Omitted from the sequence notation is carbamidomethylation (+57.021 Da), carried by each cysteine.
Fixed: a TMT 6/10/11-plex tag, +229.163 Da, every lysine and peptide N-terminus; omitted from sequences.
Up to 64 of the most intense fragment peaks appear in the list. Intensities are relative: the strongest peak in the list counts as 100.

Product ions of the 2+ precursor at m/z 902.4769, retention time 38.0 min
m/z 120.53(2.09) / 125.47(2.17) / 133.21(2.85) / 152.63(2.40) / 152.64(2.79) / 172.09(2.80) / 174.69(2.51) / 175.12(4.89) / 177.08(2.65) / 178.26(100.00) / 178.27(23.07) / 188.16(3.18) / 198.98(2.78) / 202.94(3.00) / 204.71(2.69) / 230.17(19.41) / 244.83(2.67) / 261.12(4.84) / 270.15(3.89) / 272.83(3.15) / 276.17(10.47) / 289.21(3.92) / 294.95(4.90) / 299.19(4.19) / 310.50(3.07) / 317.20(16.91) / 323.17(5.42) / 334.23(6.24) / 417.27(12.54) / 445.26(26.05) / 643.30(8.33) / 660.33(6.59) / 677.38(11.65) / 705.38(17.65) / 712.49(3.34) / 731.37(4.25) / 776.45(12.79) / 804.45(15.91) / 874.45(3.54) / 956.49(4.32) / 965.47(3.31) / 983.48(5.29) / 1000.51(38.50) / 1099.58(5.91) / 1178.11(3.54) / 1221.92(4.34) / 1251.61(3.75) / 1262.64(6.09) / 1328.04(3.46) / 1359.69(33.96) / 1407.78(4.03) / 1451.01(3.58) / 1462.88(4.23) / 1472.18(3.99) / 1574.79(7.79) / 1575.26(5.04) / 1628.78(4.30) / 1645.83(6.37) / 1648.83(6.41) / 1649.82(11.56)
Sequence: SQPYVPATAPASETR (prob. 0.99)
Formula: C76[13C]4H127N20[15N]O26
Calculated mass: 1802.9366 Da
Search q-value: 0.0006
Observed mass: 1802.939 Da
Fragment assignments:
m/z 120.53(2.09) = ? / 125.47(2.17) = ? / 133.21(2.85) = ? / 152.63(2.40) = ? / 152.64(2.79) = ? / 172.09(2.80) = ? / 174.69(2.51) = ? / 175.12(4.89) = y1 / 177.08(2.65) = ? / 178.26(100.00) = ? / 178.27(23.07) = ? / 188.16(3.18) = ? / 198.98(2.78) = ? / 202.94(3.00) = ? / 204.71(2.69) = ? / 230.17(19.41) = intact tag / 244.83(2.67) = ? / 261.12(4.84) = internal PY / 270.15(3.89) = internal PAT / 272.83(3.15) = ? / 276.17(10.47) = y2 / 289.21(3.92) = a1 / 294.95(4.90) = ? / 299.19(4.19) = ? / 310.50(3.07) = ? / 317.20(16.91) = b1 / 323.17(5.42) = ? / 334.23(6.24) = ? / 417.27(12.54) = a2 / 445.26(26.05) = b2 / 643.30(8.33) = y6-NH3 / 660.33(6.59) = y6 / 677.38(11.65) = a4 / 705.38(17.65) = b4 / 712.49(3.34) = ? / 731.37(4.25) = y7 / 776.45(12.79) = a5 / 804.45(15.91) = b5 / 874.45(3.54) = ? / 956.49(4.32) = ? / 965.47(3.31) = ? / 983.48(5.29) = y10-NH3 / 1000.51(38.50) = y10 / 1099.58(5.91) = y11 / 1178.11(3.54) = ? / 1221.92(4.34) = ? / 1251.61(3.75) = ? / 1262.64(6.09) = y12 / 1328.04(3.46) = ? / 1359.69(33.96) = y13 / 1407.78(4.03) = ? / 1451.01(3.58) = ? / 1462.88(4.23) = ? / 1472.18(3.99) = ? / 1574.79(7.79) = ? / 1575.26(5.04) = ? / 1628.78(4.30) = ? / 1645.83(6.37) = ? / 1648.83(6.41) = ? / 1649.82(11.56) = ?

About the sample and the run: The biological material was derived from Cricetulus griseus. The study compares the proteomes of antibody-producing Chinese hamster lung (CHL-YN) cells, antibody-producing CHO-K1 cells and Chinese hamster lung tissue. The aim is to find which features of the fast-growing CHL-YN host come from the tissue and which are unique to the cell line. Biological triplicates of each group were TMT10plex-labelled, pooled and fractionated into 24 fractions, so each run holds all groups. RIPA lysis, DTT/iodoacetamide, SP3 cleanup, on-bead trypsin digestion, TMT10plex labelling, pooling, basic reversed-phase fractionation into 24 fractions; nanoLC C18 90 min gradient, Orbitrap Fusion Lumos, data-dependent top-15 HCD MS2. The sample: tmt channels: CHO-K1-IgG cells, CHL-YN-IgG cells, lung tissue (triplicates); fraction: 23. The proteins underwent trypsin digestion. The instrument was Orbitrap Fusion Lumos, and the fragmentation method was HCD.